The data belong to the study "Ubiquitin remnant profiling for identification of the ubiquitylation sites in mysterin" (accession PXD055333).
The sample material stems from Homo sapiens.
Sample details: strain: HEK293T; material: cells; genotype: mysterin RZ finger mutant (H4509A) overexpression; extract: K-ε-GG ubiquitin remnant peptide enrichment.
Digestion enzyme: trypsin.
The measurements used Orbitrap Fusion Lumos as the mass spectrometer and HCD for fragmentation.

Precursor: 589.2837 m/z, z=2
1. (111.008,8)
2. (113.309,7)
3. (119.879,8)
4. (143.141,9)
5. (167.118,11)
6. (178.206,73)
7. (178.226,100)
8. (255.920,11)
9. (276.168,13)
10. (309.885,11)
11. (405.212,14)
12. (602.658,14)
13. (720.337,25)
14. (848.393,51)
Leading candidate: SK[GG]QEWETR [confident, 99%]
Modified residues: a diglycine remnant of ubiquitin on K2; Calculated monoisotopic mass: 1176.5523 Da; Matched intensity: 29%; Source protein: RING finger protein 214 (RNF214, Q8ND24); Location: 393-400; Precursor neutral mass: 1176.553 Da
Fragment assignments: {"y2": 276.168, "y3": 405.212, "y5": 720.337, "y6": 848.393}